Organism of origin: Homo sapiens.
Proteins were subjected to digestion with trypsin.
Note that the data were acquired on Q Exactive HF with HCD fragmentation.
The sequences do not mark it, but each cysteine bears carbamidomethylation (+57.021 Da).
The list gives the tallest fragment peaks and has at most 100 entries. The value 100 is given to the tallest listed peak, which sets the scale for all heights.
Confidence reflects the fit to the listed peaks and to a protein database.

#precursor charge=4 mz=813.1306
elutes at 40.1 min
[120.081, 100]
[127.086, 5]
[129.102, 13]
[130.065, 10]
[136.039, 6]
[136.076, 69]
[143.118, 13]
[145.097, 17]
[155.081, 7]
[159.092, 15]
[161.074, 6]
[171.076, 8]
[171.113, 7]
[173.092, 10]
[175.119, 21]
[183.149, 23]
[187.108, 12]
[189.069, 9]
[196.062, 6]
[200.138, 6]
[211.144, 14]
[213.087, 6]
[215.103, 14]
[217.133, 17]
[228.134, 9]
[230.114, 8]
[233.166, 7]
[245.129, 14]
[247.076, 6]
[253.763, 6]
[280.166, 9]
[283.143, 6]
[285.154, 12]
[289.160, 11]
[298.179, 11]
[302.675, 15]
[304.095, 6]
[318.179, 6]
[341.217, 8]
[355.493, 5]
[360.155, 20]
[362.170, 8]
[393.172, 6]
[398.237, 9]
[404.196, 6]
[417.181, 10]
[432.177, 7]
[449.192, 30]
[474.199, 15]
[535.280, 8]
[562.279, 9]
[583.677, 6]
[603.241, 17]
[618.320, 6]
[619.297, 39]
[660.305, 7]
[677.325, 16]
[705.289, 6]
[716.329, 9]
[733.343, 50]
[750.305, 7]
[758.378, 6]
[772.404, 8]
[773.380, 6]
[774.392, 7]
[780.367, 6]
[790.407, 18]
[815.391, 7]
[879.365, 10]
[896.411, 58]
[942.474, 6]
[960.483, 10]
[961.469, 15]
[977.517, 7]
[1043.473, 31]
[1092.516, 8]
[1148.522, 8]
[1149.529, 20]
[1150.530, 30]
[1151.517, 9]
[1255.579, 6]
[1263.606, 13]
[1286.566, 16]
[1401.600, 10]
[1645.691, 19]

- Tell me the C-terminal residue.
  R, arginine.

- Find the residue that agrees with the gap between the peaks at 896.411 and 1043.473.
  Here the gap is 147.062, a match for phenylalanine (F) with its residue mass of 147.068.

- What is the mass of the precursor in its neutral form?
  By the relation M = (m/z − 1.00728) × 4, M is 3248.493 Da.

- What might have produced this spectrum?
  TAGYGINILGMDPLSTPFDNEFYNGLCNR, 0.99

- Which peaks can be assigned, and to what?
  175.119 = y1, 289.160 = y2, 449.192 = y3, 562.279 = y4, 619.297 = y5, 733.343 = y6, 896.411 = y7, 1043.473 = y8, 1286.566 = y10, 1401.600 = y11, 1645.691 = y13, 173.092 = b2, 230.114 = b3, 393.172 = b4, 677.325 = b7, 790.407 = b8, 879.365 = y7-17, 155.081 = b2-18, 660.305 = b7-17, 772.404 = b8-18, 773.380 = b8-17, 145.097 = a2, 143.118 = int. GI-28, 161.074 = int. GM-28, 171.113 = int. GI, 183.149 = int. PL-28, 189.069 = int. GM, 200.138 = int. IN-28, 211.144 = int. PL, 213.087 = int. DP, 217.133 = int. PF-28, 228.134 = int. IN, 245.129 = int. PF, 247.076 = int. MD, 285.154 = int. GIN, 304.095 = int. GMD, 341.217 = int. INI, 360.155 = int. PFD, 398.237 = int. GINI, 417.181 = int. LGMD, 474.199 = int. PFDN, 603.241 = int. PFDNE, 750.305 = int. PFDNEF, 120.081 = Imm-F, 136.076 = Imm-Y

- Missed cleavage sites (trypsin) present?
  No, none.

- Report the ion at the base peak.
  The ion Imm-F gives the peak at m/z 120.081; it corresponds to the immonium ion of phenylalanine.

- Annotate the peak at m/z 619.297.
  m/z 619.297 corresponds to y5, i.e. the last 5 residues (GLCNR), charge 1+.